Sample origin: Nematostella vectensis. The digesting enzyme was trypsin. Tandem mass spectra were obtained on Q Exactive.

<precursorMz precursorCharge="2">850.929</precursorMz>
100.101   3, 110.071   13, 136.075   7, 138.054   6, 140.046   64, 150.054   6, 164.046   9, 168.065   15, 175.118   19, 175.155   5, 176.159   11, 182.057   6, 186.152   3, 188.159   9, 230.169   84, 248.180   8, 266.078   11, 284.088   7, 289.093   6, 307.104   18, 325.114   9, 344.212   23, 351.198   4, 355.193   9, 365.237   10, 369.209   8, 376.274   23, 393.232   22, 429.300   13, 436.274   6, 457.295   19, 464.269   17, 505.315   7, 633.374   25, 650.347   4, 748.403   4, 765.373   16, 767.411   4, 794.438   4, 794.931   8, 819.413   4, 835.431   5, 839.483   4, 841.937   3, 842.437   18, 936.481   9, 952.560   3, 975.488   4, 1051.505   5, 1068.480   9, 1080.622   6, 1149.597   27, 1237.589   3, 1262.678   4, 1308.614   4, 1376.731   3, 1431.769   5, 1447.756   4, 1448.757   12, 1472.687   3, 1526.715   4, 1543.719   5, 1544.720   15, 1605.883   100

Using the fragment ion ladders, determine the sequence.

With a charge of 2+, the precursor at m/z 850.929 amounts to 1699.843 Da as a neutral molecule.

y ions in order from the C-terminus, measured from water plus a proton (19.018):
y1 376.274: +357.256 = K(+229.16)
y2 505.315: +129.041 = E
y ion 633.374: +128.059 = possibly Q, or A + G (order not shown)
y ion 748.403: +115.029 = D
y ion 835.431: +87.028 = S
y ion 936.481: +101.050 = T
y ion 1051.505: +115.024 = D
y ion 1237.589: +186.084 = W
y ion 1308.614: +71.025 = A
Step from the last y ion to MH+: 392.24 = Y with the terminal +229.16

b series, read from the N-terminus, beginning at a proton (1.007):
b1 393.232: +392.225 = Y with the terminal +229.16
b2 464.269: +71.037 = A
b3 650.347: +186.078 = W
b4 765.373: +115.026 = D
b ion 1068.480: +303.107 = an open gap

Putting the steps together: [TMT6plex]-YAWDTSD[128.059]EK[TMT6plex]. This is not a full sequence.

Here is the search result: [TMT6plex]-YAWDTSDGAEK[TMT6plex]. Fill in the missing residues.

128.059 Da is GA, whose residues add up to 128.059.
Its calculated mass is 1699.846 Da, and the precursor gives 1699.843.

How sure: confident, 99%
Peak assignments: y1 376.274 | y2 505.315 | y4 633.374 | y5 748.403 | y6 835.431 | y7 936.481 | y8 1051.505 | y9 1237.589 | y10 1308.614 | b1 393.232 | b2 464.269 | b3 650.347 | b4 765.373 | b7 1068.480 | a1 365.237 | a2 436.274 | immonium Y 136.075 | intact tag 230.169